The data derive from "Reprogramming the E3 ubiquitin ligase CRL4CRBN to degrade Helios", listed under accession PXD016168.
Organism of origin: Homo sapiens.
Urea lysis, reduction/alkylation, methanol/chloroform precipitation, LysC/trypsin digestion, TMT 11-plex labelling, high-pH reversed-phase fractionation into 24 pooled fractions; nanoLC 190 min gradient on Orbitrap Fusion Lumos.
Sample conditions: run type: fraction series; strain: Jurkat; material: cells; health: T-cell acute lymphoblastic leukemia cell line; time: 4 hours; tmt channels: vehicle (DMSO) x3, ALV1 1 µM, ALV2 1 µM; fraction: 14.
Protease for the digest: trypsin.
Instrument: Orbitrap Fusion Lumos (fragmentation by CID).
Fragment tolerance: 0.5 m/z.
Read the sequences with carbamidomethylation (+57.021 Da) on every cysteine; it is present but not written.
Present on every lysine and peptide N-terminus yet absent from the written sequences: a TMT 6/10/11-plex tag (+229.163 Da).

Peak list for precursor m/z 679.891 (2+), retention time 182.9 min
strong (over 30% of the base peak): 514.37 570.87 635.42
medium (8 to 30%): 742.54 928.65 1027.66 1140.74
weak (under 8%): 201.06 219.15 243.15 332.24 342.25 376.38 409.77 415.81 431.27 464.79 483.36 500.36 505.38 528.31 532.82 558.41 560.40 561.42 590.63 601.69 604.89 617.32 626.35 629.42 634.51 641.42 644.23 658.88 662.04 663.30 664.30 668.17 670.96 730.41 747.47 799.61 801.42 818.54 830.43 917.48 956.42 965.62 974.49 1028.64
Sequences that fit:
1) SLQALGEVIEA [very high]
Modified residues: only the fixed ones; Intensity explained: 26%; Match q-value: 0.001; Neutral mass: 1357.767 Da; Order taken from the database: S1-Q3, G6-E7, E10-A11
Labelled peaks: 201.06 is y2-H2O; 219.15 is y2; 332.24 is y3; 431.27 is y4; 558.41 is b3; 617.32 is y6; 629.42 is b4; 670.96 is precursor-H2O++; 742.54 is b5; 928.65 is b7; 1027.66 is b8; 1028.64 is b8 isotope; 1140.74 is b9